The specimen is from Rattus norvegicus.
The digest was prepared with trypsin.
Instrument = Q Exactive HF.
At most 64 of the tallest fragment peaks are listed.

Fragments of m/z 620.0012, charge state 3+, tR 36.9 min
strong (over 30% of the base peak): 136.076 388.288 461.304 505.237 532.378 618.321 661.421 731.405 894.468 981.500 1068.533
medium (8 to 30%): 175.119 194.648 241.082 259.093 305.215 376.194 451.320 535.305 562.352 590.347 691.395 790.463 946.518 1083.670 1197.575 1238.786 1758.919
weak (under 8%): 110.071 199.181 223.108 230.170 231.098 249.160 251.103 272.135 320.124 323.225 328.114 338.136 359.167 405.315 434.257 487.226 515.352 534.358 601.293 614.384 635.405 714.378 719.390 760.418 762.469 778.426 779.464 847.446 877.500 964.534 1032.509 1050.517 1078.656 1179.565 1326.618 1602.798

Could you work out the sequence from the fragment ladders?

The precursor is at m/z 620.0012, its charge is 3+, and its neutral mass is 1856.982 Da.

y ions read from the C-terminal end; the starting point is water plus a proton (19.018):
y1 175.119: +156.101 = R
y3 376.194: +201.075 = possibly N + S (order not shown)
y4 505.237: +129.043 = E
y5 618.321: +113.084 = L/I
y6 731.405: +113.084 = L/I
y7 894.468: +163.063 = Y
y8 981.500: +87.032 = S
y9 1068.533: +87.033 = S
y10 1197.575: +129.042 = E
y11 1326.618: +129.043 = E
y12 1758.919: +432.301 = K(+304.21)
Subtract the last y ion from the whole peptide (MH+): 99.07 = V

The b series is read from the N-terminus and starts from a proton (1.007):
b2 532.378: +531.371 = possibly K(+304.21) + V (order not shown)
b3 661.421: +129.043 = E
b4 790.463: +129.042 = E
b5 877.500: +87.037 = S
b6 964.534: +87.034 = S

Sequence with mass gaps: VK(+304.21)EESSYLLE(201.075 Da)R. Each L may be isoleucine.

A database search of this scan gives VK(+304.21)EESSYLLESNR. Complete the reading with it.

SN weighs 201.075, for the gap of 201.075.
Calculated mass 1856.980 Da; observed 1856.982 Da.

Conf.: near certain, 99%
Assignments: 618.321 is y5; 731.405 is y6; 1068.533 is y9; 532.378 is b2; 505.237 is y4; 981.500 is y8; 894.468 is y7; 136.076 is imm(Y); 661.421 is b3; 376.194 is y3; 305.215 is whole tag; 562.352 is internal K(+304.21)E; 691.395 is internal K(+304.21)EE; 790.463 is b4; 175.119 is y1; 259.093 is internal EE; 1197.575 is y10; 241.082 is internal EE-H2O; 946.518 is b6-H2O; 1758.919 is y12; 1326.618 is y11; 223.108 is internal SY-CO; 320.124 is internal SSY-H2O; 231.098 is internal EE-CO; 964.534 is b6; 1050.517 is y9-H2O; 359.167 is y3-NH3; 762.469 is a4; 251.103 is internal SY; 601.293 is y5-NH3; 272.135 is y2-NH3; 487.226 is y4-H2O; 1179.565 is y10-H2O; 877.500 is b5; 515.352 is b2-NH3; 338.136 is internal SSY; 534.358 is internal K(+304.21)E-CO; 778.426 is internal K(+304.21)EES; 714.378 is y6-NH3